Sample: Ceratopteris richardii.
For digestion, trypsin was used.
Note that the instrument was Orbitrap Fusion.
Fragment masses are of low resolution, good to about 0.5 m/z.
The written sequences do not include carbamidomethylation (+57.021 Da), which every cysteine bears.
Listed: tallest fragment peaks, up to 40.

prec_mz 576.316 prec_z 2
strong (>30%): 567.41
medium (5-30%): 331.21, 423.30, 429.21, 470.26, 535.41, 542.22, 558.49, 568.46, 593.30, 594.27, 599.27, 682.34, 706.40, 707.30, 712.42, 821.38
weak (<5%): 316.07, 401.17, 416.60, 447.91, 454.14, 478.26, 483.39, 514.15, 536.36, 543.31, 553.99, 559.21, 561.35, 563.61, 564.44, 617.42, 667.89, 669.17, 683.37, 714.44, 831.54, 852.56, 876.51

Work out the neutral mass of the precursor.
M = (m/z − 1.00728) × 2 = 1150.617 Da.

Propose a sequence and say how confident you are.
QM[Oxidation]GLLGLFTR - 99%

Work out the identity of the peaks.
567.41: precursor-H2O 2+
593.30: y5
706.40: y6
423.30: y3
429.21: b4-NH3
542.22: b5-NH3
599.27: b6-NH3
594.27: y5 isotope
707.30: y6 isotope
712.42: b7-NH3
559.21: b5
543.31: b5-NH3 isotope
316.07: b3-NH3

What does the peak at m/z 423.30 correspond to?
m/z 423.30 is due to y3, that is, the last 3 residues (FTR), charge 1+.